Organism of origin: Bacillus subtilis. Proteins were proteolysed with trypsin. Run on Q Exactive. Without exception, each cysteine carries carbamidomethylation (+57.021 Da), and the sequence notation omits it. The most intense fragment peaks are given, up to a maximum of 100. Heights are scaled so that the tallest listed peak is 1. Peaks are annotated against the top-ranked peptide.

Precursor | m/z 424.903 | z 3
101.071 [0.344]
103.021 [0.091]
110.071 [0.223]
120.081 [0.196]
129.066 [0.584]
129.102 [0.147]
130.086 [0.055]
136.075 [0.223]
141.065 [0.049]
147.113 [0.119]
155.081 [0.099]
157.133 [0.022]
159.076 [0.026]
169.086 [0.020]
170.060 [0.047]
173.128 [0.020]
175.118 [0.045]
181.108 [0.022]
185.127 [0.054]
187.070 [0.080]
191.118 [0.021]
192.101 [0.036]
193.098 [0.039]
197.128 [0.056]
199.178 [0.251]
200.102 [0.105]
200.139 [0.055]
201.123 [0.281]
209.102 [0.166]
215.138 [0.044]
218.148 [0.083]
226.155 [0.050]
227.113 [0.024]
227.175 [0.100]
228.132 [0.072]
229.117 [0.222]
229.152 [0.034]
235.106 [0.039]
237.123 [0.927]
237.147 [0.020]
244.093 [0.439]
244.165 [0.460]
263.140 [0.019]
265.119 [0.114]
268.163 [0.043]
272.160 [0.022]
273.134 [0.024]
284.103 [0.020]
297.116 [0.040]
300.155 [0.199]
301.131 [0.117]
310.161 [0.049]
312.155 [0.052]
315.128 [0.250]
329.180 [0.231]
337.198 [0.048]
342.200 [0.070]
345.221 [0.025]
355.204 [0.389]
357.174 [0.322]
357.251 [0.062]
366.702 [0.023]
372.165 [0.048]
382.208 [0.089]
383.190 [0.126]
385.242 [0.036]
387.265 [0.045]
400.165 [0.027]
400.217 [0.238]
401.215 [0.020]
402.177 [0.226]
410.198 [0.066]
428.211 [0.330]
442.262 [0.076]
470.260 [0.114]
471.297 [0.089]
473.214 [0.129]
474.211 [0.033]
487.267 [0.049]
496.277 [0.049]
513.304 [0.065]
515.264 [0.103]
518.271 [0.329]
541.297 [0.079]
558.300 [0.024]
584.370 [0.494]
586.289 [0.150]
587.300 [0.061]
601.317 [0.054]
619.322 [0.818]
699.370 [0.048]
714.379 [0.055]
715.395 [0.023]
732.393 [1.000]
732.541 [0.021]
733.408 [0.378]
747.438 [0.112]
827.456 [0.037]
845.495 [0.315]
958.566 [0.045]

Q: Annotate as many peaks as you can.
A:
mz,ion
101.071,a2+
110.071,H immonium
129.066,b2+
129.102,y1-H2O+
130.086,y1-NH3+
136.075,Y immonium
147.113,y1+
159.076,internal-AD-CO
181.108,internal-HA-CO
187.070,internal-AD
197.128,internal-IT-H2O
199.178,internal-LI-CO
200.102,b3+
200.139,y2-H2O+
201.123,y2-NH3+
209.102,internal-HA
215.138,internal-IT
218.148,y2+
227.175,internal-LI
229.117,internal-DL
237.123,internal-TY-CO
244.093,internal-GAD
265.119,internal-TY
297.116,b4-H2O+
300.155,internal-ADL
310.161,y5++
315.128,b4+
337.198,y3-H2O+
342.200,internal-DLI
355.204,y3+
357.174,internal-GADL
366.702,y6++
372.165,internal-YHA
400.217,a5+
402.177,internal-TYH
410.198,b5-H2O+
428.211,b5+
473.214,internal-TYHA
513.304,a6+
518.271,y4+
541.297,b6+
601.317,y5-H2O+
619.322,y5+
714.379,y6-H2O+
732.393,y6+
845.495,y7+
958.566,y8+

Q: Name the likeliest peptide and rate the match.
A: AGADLIITYHAK
Certainty: 99%
Competing matches: none

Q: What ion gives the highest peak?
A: The peak at m/z 732.393 is y6+: the last 6 residues (ITYHAK), charge 1+.

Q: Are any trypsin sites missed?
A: The peptide contains none.